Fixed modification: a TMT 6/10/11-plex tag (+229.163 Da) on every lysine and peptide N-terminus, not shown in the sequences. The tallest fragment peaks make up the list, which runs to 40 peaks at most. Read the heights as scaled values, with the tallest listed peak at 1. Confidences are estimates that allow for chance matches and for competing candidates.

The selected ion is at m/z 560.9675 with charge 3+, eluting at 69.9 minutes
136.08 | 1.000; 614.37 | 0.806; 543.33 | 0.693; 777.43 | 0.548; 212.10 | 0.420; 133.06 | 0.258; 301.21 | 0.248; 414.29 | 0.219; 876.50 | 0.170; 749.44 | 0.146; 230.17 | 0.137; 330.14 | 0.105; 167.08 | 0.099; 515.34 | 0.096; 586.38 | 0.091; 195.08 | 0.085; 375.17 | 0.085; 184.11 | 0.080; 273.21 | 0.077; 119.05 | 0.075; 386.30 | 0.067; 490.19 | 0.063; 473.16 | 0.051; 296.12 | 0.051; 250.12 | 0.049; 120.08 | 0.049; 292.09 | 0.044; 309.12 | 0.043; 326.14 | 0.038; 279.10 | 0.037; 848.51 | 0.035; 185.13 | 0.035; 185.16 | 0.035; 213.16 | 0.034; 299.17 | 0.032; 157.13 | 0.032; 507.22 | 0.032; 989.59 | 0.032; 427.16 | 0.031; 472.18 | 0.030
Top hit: AIEAYVLANPNYN 99%
Calculated monoisotopic mass: 1679.8722 Da | Precursor error: +5.0 ppm | Observed mass: 1679.881 Da
Identified fragments: 136.08 immonium Y; 614.37 b4+; 543.33 b3+; 777.43 b5+; 212.10 NP internal; 133.06 y1+; 301.21 b1+; 414.29 b2+; 876.50 b6+; 749.44 a5+; 230.17 intact tag; 515.34 a3+; 586.38 a4+; 375.17 PNY internal; 184.11 NP-CO internal; 273.21 a1+; 386.30 a2+; 490.19 y4-NH3+; 296.12 y2+; 326.14 NPN internal; 279.10 y2-NH3+; 848.51 a6+; 185.13 LA internal; 185.16 VL-CO internal; 213.16 VL internal; 299.17 LAN internal; 157.13 LA-CO internal; 507.22 y4+; 989.59 b7+

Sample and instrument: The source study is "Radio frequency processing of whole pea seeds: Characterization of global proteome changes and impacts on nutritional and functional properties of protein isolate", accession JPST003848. Taxonomy: Lathyrus oleraceus subsp. oleraceus. Protein isolate from pea seeds, TMT labelling, fractionation into 8 fractions per plex, LC-MS/MS on Q Exactive. Recorded for this sample: material: seed protein isolate. Proteolysis: trypsin. The instrument was Q Exactive, and the fragmentation method was HCD.